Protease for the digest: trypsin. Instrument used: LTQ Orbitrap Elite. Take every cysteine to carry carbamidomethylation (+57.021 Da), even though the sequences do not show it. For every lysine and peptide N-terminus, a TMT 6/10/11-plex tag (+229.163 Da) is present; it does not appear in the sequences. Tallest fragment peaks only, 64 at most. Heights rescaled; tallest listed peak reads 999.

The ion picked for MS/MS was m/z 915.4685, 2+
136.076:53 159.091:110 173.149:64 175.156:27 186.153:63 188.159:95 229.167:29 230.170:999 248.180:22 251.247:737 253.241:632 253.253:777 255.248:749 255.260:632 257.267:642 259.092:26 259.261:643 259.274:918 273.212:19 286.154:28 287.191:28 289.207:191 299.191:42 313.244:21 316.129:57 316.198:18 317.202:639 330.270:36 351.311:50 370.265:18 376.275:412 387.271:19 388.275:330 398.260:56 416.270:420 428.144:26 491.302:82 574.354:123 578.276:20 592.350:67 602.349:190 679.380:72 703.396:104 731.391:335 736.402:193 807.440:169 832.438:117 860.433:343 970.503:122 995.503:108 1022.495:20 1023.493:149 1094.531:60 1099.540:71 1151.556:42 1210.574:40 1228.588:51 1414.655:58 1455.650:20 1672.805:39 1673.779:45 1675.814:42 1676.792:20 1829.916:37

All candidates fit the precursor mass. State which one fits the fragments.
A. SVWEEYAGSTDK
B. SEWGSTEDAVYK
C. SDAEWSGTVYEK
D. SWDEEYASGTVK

SVWEEYAGSTDK, listed as A.

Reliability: very high, 99%
Interpreted peaks: 230.170 [tag ion]; 317.202 [b1]; 416.270 [b2]; 376.275 [y1]; 860.433 [b5]; 731.391 [b4]; 388.275 [a2]; 736.402 [y5]; 289.207 [a1]; 602.349 [b3]; 807.440 [y6]; 1023.493 [b6]; 574.354 [a3]; 970.503 [y7]; 832.438 [a5]; 159.091 [imm W]; 995.503 [a6]; 703.396 [a4]; 491.302 [y2]; 679.380 [y4]; 1099.540 [y8]; 592.350 [y3]; 1094.531 [b7]; 1414.655 [y10]; 398.260 [b2-H2O]; 136.076 [imm Y]; 1228.588 [y9]; 1151.556 [b8]; 1210.574 [y9-H2O]